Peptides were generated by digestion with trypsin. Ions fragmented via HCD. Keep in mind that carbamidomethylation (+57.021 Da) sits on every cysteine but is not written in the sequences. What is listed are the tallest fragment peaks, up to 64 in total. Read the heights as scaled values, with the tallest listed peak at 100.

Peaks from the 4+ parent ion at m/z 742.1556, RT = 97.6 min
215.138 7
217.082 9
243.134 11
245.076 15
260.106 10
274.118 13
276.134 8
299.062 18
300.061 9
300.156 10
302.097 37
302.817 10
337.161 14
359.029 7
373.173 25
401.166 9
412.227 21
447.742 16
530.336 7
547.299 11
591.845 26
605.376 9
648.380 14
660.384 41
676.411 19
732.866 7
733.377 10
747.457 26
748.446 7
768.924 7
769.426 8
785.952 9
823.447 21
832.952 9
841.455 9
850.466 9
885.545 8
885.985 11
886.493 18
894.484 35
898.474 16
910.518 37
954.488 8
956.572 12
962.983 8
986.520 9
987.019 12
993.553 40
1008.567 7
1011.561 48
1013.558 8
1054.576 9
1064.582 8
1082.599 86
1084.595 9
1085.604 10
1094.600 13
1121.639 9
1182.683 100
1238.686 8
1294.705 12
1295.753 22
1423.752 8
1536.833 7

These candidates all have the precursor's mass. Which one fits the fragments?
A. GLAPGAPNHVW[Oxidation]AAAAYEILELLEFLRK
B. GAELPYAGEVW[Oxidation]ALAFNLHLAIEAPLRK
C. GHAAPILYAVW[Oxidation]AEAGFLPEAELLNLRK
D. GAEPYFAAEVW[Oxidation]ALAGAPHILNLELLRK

C, that is, GHAAPILYAVW[Oxidation]AEAGFLPEAELLNLRK. Per candidate, the matched b and y ions number 0 for A, 1 for B, 20 for C and 1 for D.

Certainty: 90%
Matched peaks:
  215.14 internal EL-CO
  243.13 internal EL
  274.12 internal W[Oxidation]A
  276.13 internal AGF
  337.16 b4
  412.23 b8++
  447.74 b9++
  530.34 y4
  547.30 b6
  591.85 y10++
  648.38 y11++
  660.38 b7
  769.43 y20+++
  785.95 y14++
  823.45 b8
  841.46 y15-H2O++
  850.47 y15++
  885.55 y7
  885.99 y16++
  886.49 y16++ iso1
  894.48 b9
  956.57 y8
  987.02 y17++
  993.55 b10
  1182.68 y10
  1295.75 y11